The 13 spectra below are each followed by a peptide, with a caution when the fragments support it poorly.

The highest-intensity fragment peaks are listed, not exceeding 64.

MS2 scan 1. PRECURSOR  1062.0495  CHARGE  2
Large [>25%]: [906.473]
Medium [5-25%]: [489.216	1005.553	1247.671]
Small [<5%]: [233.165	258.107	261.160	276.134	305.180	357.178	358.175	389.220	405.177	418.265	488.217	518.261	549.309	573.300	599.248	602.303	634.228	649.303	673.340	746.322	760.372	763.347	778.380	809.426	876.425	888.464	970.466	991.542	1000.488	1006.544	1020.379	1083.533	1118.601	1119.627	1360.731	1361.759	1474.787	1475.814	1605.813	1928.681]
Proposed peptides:
* LFQEMNIELVPPYMIASK (confidence 99%)
Cleavages seen: 12 of 17 | Source protein: Actin-like protein 6A (ACTL6A, O96019) | Order taken from the database: L1-F2, E8-L9, P12-Y13, A16-K18
Peak identities:
m/z 906.473: y(8)
m/z 1247.671: y(11)
m/z 1005.553: y(9)
m/z 489.216: PPYM internal
m/z 763.347: b(6)
m/z 518.261: b(4)
m/z 1474.787: y(13)
m/z 673.340: PPYMIA internal
m/z 602.303: PPYMI internal
m/z 389.220: b(3)
m/z 258.107: QE internal
m/z 358.175: PPY internal
m/z 276.134: FQ internal
m/z 1605.813: y(14)
m/z 876.425: b(7)
m/z 746.322: b(6)-NH3
m/z 1360.731: y(12)
m/z 549.309: y(5)
m/z 888.464: y(8)-H2O
m/z 261.160: b(2)
m/z 405.177: FQE internal
m/z 357.178: NIE internal
m/z 233.165: a(2)
m/z 809.426: y(7)
m/z 418.265: y(4)
m/z 305.180: y(3)
m/z 649.303: b(5)
m/z 488.217: EMNI internal

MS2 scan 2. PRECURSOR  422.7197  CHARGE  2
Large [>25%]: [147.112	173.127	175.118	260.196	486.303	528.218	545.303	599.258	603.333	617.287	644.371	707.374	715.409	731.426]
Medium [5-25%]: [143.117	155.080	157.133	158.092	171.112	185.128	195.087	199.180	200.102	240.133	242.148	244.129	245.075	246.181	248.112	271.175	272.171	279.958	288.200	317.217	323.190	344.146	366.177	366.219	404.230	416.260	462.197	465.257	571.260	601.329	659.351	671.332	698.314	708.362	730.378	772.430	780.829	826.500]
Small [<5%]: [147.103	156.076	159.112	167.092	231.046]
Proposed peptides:
* HGAFDAVK (confidence 98%)
Cleavages seen: 5 of 7 | Source protein: C-1-tetrahydrofolate synthase, cytoplasmic (MTHFD1, P11586) | Order taken from the database: A3-D5
Peak identities:
m/z 147.112: y(1)
m/z 599.258: b(6)
m/z 528.218: b(5)
m/z 707.374: y(7)
m/z 195.087: b(2)
m/z 571.260: a(6)
m/z 246.181: y(2)
m/z 317.217: y(3)
m/z 248.112: b(3)-H2O
m/z 167.092: a(2)

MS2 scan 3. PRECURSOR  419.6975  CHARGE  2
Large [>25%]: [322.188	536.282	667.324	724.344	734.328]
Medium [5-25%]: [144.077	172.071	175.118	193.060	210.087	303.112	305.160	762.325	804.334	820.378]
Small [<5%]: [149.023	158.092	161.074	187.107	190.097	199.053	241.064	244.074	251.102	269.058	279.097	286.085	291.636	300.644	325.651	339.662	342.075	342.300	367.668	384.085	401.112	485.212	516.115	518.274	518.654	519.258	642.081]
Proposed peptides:
* NGMDVFR (confidence 98%)
Cleavages seen: 5 of 6 | Source protein: Pyruvate carboxylase, mitochondrial (PC, P11498) | Order taken from the database: D4-V5
Peak identities:
m/z 536.282: y(4)
m/z 724.344: y(6)
m/z 322.188: y(2)
m/z 667.324: y(5)
m/z 172.071: b(2)
m/z 175.118: y(1)
m/z 144.077: a(2)
m/z 305.160: y(2)-NH3
m/z 303.112: b(3)
m/z 286.085: b(3)-NH3
m/z 158.092: y(1)-NH3
m/z 518.274: y(4)-H2O
m/z 519.258: y(4)-NH3
m/z 325.651: y(5)-NH3++
m/z 401.112: b(4)-NH3

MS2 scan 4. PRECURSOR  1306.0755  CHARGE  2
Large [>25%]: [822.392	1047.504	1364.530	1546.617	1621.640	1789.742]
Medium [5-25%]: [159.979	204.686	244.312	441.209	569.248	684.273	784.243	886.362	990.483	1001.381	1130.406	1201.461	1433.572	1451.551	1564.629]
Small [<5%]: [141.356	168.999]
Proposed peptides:
* NSMHVDMADEAYSIGPAPSQQSYL (confidence 90%)
Cleavages seen: 11 of 23 | Source protein: Methylcrotonoyl-CoA carboxylase subunit alpha, mitochondrial (MCCC1, Q96RQ3) | Order taken from the database: N1-V5, M7-A8, P16-A17, P18-L24
Peak identities:
m/z 1047.504: y(10)
m/z 822.392: y(7)
m/z 1789.742: b(17)
m/z 1621.640: b(15)
m/z 1546.617: b(14)-H2O
m/z 1364.530: b(12)
m/z 1201.461: b(11)
m/z 441.209: PSQQ internal
m/z 1564.629: b(14)
m/z 1130.406: b(10)
m/z 1451.551: b(13)
m/z 684.273: b(6)
m/z 990.483: y(9)
m/z 886.362: b(8)
m/z 1001.381: b(9)
m/z 569.248: b(5)

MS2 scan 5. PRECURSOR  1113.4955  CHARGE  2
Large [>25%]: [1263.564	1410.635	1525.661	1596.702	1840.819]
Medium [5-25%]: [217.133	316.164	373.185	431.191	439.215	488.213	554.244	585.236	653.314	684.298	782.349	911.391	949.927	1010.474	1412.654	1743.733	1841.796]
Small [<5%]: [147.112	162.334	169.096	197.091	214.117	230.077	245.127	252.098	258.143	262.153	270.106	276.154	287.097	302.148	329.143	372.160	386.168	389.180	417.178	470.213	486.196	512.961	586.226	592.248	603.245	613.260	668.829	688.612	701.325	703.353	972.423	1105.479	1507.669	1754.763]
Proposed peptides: not identified

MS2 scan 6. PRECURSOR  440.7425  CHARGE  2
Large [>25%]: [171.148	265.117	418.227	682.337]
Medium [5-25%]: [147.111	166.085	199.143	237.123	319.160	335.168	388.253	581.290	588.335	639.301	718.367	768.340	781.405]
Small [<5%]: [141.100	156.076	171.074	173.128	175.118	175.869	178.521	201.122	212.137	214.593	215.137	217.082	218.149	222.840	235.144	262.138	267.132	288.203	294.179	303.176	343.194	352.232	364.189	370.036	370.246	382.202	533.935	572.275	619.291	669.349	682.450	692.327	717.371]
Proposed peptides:
* VVTYVGDK (confidence 99%)
Cleavages seen: 7 of 7 | Source protein: Chromodomain-helicase-DNA-binding protein 4 (CHD4, Q14839) | Order taken from the database: none
Peak identities:
m/z 682.337: y(6)
m/z 171.148: a(2)
m/z 265.117: TY internal
m/z 418.227: y(4)
m/z 319.160: y(3)
m/z 199.143: b(2)
m/z 147.111: y(1)
m/z 781.405: y(7)
m/z 237.123: TY-CO internal
m/z 581.290: y(5)
m/z 201.122: VT internal
m/z 382.202: y(7)-H2O++
m/z 173.128: VT-CO internal
m/z 262.138: y(2)

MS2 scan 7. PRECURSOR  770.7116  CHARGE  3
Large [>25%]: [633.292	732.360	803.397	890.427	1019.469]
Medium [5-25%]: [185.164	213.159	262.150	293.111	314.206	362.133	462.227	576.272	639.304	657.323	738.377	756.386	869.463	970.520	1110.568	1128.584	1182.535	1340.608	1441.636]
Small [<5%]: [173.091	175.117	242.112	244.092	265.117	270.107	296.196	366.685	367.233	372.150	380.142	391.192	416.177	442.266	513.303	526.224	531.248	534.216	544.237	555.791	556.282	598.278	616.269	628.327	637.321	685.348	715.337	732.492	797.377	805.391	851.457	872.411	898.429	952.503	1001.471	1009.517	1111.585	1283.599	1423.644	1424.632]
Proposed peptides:
* LGAEKEQLDQSLNSLHQEVDG (confidence 75%)
Peak identities:
m/z 756.386: b(7)
m/z 869.463: b(8)
m/z 1441.636: y(13)
m/z 738.377: b(7)-H2O
m/z 628.327: b(6)
m/z 556.282: y(10)++
m/z 851.457: b(8)-H2O
m/z 1424.632: y(13)-NH3
m/z 1423.644: y(13)-H2O
m/z 797.377: y(7)

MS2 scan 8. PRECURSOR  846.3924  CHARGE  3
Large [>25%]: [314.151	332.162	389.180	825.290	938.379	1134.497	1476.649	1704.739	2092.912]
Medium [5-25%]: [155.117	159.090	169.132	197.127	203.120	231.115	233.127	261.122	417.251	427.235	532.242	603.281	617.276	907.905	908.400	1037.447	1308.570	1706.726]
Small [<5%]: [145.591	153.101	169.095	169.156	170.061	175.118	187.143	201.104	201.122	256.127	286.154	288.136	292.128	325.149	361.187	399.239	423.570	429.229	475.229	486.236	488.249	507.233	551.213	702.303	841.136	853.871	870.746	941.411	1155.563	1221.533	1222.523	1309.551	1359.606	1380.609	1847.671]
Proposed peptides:
* VMTIPYQPMPASSPVIC[+119.0041]AGGQDR (confidence 40%)
Peak identities:
m/z 1476.649: y(14)
m/z 1704.739: y(16)
m/z 1134.497: y(10)
m/z 389.180: PYQ internal
m/z 314.151: b(3)-H2O
m/z 332.162: b(3)
m/z 825.290: y(7)
m/z 2092.912: y(19)
m/z 938.379: y(8)
m/z 231.115: b(2)
m/z 532.242: y(5)
m/z 261.122: PY internal
m/z 427.235: b(4)-H2O
m/z 203.120: a(2)
m/z 603.281: y(6)
m/z 617.276: PYQPM internal
m/z 233.127: PY-CO internal
m/z 908.400: y(17)-NH3++
m/z 1308.570: y(12)
m/z 197.127: PV internal
m/z 169.132: PV-CO internal
m/z 907.905: y(17)-H2O++
m/z 1037.447: y(9)
m/z 175.118: y(1)
m/z 1221.533: y(11)
m/z 292.128: YQ internal
m/z 475.229: y(4)
m/z 169.095: PA internal
m/z 256.127: PAS internal

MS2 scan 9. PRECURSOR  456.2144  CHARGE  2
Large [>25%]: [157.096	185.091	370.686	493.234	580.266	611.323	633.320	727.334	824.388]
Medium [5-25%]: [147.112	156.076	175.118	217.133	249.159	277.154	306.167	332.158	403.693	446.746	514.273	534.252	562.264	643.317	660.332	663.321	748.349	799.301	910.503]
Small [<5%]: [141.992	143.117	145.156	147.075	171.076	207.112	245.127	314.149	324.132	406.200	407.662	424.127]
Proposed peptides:
* SPFSSSSGR (confidence 99%)
Cleavages seen: 6 of 8 | Source protein: Methylcrotonoyl-CoA carboxylase subunit alpha, mitochondrial (MCCC1, Q96RQ3) | Order taken from the database: S6-G8
Peak identities:
m/z 727.334: y(7)
m/z 580.266: y(6)
m/z 493.234: y(5)
m/z 824.388: y(8)
m/z 157.096: a(2)
m/z 185.091: b(2)
m/z 175.118: y(1)
m/z 217.133: PF-CO internal
m/z 332.158: b(3)
m/z 403.693: y(8)-H2O++
m/z 406.200: y(4)
m/z 245.127: PF internal
m/z 314.149: b(3)-H2O

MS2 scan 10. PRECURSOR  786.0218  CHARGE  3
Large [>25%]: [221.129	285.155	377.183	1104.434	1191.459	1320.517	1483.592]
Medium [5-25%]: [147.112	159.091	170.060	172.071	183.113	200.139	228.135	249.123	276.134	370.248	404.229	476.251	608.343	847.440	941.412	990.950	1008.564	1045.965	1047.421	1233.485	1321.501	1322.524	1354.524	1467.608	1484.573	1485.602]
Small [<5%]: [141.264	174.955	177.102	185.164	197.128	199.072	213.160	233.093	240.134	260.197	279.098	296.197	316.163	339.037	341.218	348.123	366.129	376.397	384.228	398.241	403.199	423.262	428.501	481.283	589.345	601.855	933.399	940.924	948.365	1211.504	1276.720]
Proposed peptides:
* TFQVLGNLYSEGDC[+305.0682]TYLK (confidence 40%)
Peak identities:
m/z 221.129: a(2)
m/z 377.183: b(3)
m/z 1320.517: y(9)
m/z 1104.434: y(7)
m/z 285.155: LGN internal
m/z 1483.592: y(10)
m/z 249.123: b(2)
m/z 228.135: QV internal
m/z 172.071: GN internal
m/z 276.134: FQ internal
m/z 200.139: QV-CO internal
m/z 1047.421: y(6)
m/z 1233.485: y(8)
m/z 476.251: b(4)
m/z 1045.965: y(16)-NH3++
m/z 147.112: y(1)
m/z 940.924: y(14)++
m/z 213.160: VL internal
m/z 398.241: QVLG internal
m/z 260.197: y(2)
m/z 384.228: VLGN internal
m/z 589.345: b(5)
m/z 423.262: y(3)
m/z 185.164: VL-CO internal
m/z 341.218: QVL internal

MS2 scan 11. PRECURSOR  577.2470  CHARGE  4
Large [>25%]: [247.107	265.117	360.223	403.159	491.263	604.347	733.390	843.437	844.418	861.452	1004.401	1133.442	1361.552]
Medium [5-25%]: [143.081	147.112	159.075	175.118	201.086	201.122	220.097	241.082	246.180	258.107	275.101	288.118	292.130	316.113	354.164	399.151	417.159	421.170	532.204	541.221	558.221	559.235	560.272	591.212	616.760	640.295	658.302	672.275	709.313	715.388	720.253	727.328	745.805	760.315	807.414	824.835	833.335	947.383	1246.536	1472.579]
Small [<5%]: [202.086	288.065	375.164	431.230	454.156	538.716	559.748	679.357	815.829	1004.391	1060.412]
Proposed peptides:
* AATGEEVSAEDLGGADLHC[+305.0682]R (confidence 40%)
Peak identities:
m/z 1133.442: y(8)
m/z 1361.552: y(10)
m/z 1246.536: y(9)
m/z 559.235: b(6)
m/z 316.113: GEE internal
m/z 288.118: TGE internal
m/z 417.159: TGEE internal
m/z 745.805: y(11)++
m/z 1472.579: y(11)-H2O
m/z 727.328: b(8)-H2O
m/z 640.295: b(7)-H2O
m/z 658.302: b(7)
m/z 824.835: y(13)++
m/z 672.275: y(10)-H2O++
m/z 143.081: b(2)
m/z 720.253: y(3)
m/z 541.221: b(6)-H2O
m/z 833.335: y(4)
m/z 558.221: y(8)-H2O++
m/z 175.118: y(1)
m/z 538.716: y(7)++
m/z 815.829: y(13)-H2O++

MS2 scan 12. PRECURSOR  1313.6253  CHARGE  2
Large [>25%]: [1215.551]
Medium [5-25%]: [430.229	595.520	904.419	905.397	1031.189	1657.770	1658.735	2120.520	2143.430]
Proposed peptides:
* LEGDLTGPSVDVEVPDVELECPDAK (confidence 60%)
Peak identities:
m/z 1215.551: y(11)
m/z 430.229: y(4)
m/z 1657.770: y(15)
m/z 904.419: y(8)

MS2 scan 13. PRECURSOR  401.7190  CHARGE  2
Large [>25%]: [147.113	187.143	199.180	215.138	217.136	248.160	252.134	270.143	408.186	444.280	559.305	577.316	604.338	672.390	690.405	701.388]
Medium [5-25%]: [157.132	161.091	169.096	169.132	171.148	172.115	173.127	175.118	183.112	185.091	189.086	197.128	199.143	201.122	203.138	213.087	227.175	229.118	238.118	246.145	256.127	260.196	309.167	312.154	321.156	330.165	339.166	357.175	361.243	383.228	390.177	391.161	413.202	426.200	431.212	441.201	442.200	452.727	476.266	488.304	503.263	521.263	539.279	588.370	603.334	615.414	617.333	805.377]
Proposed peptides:
* APGTDLTK (confidence 98%)
Cleavages seen: 6 of 7 | Source protein: Keratin, type I cytoskeletal 24 (KRT24, Q2M2I5) | Order taken from the database: A1-P2
Peak identities:
m/z 577.316: y(5)
m/z 248.160: y(2)
m/z 559.305: y(5)-H2O
m/z 147.113: y(1)
m/z 169.096: b(2)
m/z 361.243: y(3)
m/z 442.200: b(5)
m/z 476.266: y(4)

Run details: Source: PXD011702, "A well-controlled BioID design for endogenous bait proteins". Organism(s): Homo sapiens. Enzyme: trypsin. Mass spectrometer used: Q Exactive. The peak lists were processed by MaxQuant, which moves fragments of known charge to their 1+ m/z.